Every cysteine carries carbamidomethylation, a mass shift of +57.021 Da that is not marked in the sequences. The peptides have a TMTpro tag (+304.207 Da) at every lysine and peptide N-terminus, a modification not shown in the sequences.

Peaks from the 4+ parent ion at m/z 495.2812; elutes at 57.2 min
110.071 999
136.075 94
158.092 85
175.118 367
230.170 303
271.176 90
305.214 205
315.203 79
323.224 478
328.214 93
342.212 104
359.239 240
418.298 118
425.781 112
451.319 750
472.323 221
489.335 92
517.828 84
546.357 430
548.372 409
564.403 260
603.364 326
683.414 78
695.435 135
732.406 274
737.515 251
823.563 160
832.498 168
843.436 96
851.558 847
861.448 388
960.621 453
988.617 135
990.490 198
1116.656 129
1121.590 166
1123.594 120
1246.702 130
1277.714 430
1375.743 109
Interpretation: KNHEEEMLALR 0.99
Elemental formula: C73[13C]14H146N20[15N]4O25S
Error: -0.3 ppm
Observed mass: 1977.096 Da
Residues whose order the peaks leave open: A9-L10
Annotation:
m/z 175.118: y1+
m/z 359.239: y3+
m/z 472.323: y4+
m/z 603.364: y5+
m/z 732.406: y6+
m/z 861.448: y7+
m/z 990.490: y8+
m/z 737.515: b1+
m/z 851.558: b2+
m/z 988.617: b3+
m/z 1246.702: b5+
m/z 1375.743: b6+
m/z 158.092: y1-NH3+
m/z 271.176: y2-NH3+
m/z 342.212: y3-NH3+
m/z 843.436: y7-H2O+
m/z 823.563: a2+
m/z 960.621: a3+
m/z 110.071: imm. H
m/z 305.214: tag ion

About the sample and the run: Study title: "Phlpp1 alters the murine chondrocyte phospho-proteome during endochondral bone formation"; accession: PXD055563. Source species: Mus musculus. Sample conditions: material: chondrocytes; extract: total protein (unenriched); fraction: 02. Protein cleavage by trypsin. The measurements were made on Orbitrap Fusion Lumos.